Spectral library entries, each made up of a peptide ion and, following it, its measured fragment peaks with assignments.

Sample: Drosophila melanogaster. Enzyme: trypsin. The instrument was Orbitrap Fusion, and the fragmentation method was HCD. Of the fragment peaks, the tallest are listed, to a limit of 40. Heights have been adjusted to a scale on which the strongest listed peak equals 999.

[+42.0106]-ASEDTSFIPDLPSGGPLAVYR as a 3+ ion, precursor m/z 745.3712
1016.551   999 (y10)
919.499   582 (y9)
213.087   539 (PD internal)
832.467   367 (y8)
332.108   335 (SED internal)
597.215   253
1341.715   243 (y13)
217.082   228 (SE internal)
120.081   207 (imm F)
230.170   205
326.171   183 (IPD internal)
376.275   165
1129.635   153 (y11)
312.119   148 (b3-H2O)
718.424   147 (y6)
681.302   144
185.092   131 (PS internal)
175.119   128 (y1)
775.445   125 (y7)
199.071   121 (SE-H2O internal)
615.225   116 (b6-H2O)
136.076   106 (imm Y)
508.287   104 (y4)
445.156   103 (b4)
546.203   98 (b5)
189.087   92 (TS internal)
998.541   91 (y10-H2O)
201.087   89 (b2)
354.111   88
508.779   85 (y10(2+))
225.069   83
463.307   81
286.103   78
427.145   77 (b4-H2O)
197.074   75
268.093   74
564.355   72
330.129   71 (b3)
157.097   71 (PS-CO internal)
528.193   71 (b5-H2O)
Confidence in the match: 0.99

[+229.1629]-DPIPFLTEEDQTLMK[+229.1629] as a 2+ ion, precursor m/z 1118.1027
345.197   999 (b1)
230.170   750 (whole tag)
527.339   631 (a3)
555.333   594 (b3)
442.249   496 (b2)
376.275   382 (y1)
507.316   270 (y2)
849.506   208 (y5)
273.212   207
1681.873   189 (y12 M+1)
245.128   155 (PF internal)
620.400   150 (y3)
721.447   146 (y4)
799.454   140 (b5)
606.345   136
824.450   132
519.312   114
753.413   108
1323.666   104 (y9)
1680.870   103 (y12)
217.133   100 (PF-CO internal)
964.533   95 (y6)
358.212   92 (IPF internal)
448.275   91
1093.576   80 (y7)
771.459   76 (a5)
377.238   76
912.539   74 (b6)
832.477   69 (y5-NH3)
1222.617   62 (y8)
725.418   62
188.160   60
832.371   54
398.260   54
248.181   53
183.149   53
1387.703   52
675.366   50
176.160   49
441.249   46
Confidence in the match: 0.99